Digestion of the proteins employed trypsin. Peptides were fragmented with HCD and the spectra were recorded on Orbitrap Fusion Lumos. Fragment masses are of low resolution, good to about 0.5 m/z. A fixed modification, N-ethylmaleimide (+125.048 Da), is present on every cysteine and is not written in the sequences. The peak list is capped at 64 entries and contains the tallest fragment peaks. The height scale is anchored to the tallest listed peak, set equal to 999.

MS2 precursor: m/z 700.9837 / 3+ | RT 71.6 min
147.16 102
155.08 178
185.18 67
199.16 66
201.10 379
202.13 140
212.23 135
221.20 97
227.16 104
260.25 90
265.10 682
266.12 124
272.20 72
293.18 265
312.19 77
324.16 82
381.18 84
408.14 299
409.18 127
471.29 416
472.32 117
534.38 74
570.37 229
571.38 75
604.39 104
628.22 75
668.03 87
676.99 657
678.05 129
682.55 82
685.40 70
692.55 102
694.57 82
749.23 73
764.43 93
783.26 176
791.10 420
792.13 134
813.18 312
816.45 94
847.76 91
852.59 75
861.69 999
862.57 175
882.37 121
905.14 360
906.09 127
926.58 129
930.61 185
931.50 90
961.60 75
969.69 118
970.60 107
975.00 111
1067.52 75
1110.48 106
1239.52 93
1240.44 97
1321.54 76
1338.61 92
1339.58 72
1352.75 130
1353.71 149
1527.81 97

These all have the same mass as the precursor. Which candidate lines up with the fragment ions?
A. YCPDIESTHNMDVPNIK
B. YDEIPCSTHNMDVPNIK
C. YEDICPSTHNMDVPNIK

The peptide is YEDICPSTHNMDVPNIK (C).

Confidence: confident
Annotation: a2 at 265.10, y12²⁺ at 676.99, y13²⁺ at 791.10, y4 at 471.29, y15²⁺ at 905.14, b3 at 408.14, b2 at 293.18, y5 at 570.37, y8 at 930.61, y12 at 1352.75, y16²⁺ at 969.69, y4 iso1 at 472.32, y1 at 147.16, y7 at 816.45, y14²⁺ at 847.76, y2 at 260.25, y8 iso1 at 931.50, y12-H2O²⁺ at 668.03, y9 at 1067.52, y11²⁺ at 628.22, y5 iso1 at 571.38, y9²⁺ at 534.38, b5 at 749.23, y6 at 685.40